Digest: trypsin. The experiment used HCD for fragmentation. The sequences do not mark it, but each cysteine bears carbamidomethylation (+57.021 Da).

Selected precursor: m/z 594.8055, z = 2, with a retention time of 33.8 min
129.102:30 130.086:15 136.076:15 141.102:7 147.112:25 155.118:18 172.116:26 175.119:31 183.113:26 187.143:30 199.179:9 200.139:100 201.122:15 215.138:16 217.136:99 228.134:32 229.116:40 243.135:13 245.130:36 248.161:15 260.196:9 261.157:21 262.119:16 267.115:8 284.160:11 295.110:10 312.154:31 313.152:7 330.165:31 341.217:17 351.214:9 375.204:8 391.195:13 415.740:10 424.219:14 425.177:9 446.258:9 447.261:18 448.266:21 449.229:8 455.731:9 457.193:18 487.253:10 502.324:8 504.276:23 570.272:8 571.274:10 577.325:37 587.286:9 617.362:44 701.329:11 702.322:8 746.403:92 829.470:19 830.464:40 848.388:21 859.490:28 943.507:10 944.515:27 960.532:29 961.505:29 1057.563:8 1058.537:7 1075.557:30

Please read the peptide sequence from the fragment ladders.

The precursor m/z of 594.8055 at charge 2+ translates to a neutral mass of 1187.596 Da.

y series, read from the C-terminus, starting from water plus a proton (19.018):
y1 147.112: +128.094 = K
y2 261.157: +114.045 = N
y3 424.219: +163.062 = Y
y4 587.286: +163.067 = Y
y5 701.329: +114.043 = N
y6 848.388: +147.059 = F
From the end of the y ladder to the whole peptide (MH+): 340.22 = residues left unassigned

The b series is read from the N-terminus and starts from a proton (1.007):
b2 228.134: +227.127 = a gap that fits A + R, or L/I + N, or Q + V (order open)
b3 341.217: +113.083 = L/I

Combined: <gap 227.127>LFNYYNK. These steps give only the mass of each gap. I and L are not distinguished.

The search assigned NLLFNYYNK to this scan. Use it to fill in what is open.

NL accounts for the 227.127 gap (calc. 227.127).
The peptide's calculated mass is 1187.598 Da.

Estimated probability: 0.99
Assigned peaks: 129.102 = y1-H2O, 130.086 = y1-NH3, 136.076 = Imm-Y, 147.112 = y1, 200.139 = a2, 228.134 = b2, 261.157 = y2, 341.217 = b3, 375.204 = int LFN, 424.219 = y3, 425.177 = int FNY, 570.272 = y4-NH3, 587.286 = y4, 701.329 = y5, 702.322 = y5 iso1, 848.388 = y6, 1057.563 = y8-NH3
Probably mixed in: IDTIEIITDR (2+, m/z 594.83): 175.119 = y1, 229.116 = b2, 330.165 = b3, 391.195 = y3, 504.276 = y4, 617.362 = y5, 746.403 = y6, 859.490 = y7, 960.532 = y8, 1075.557 = y9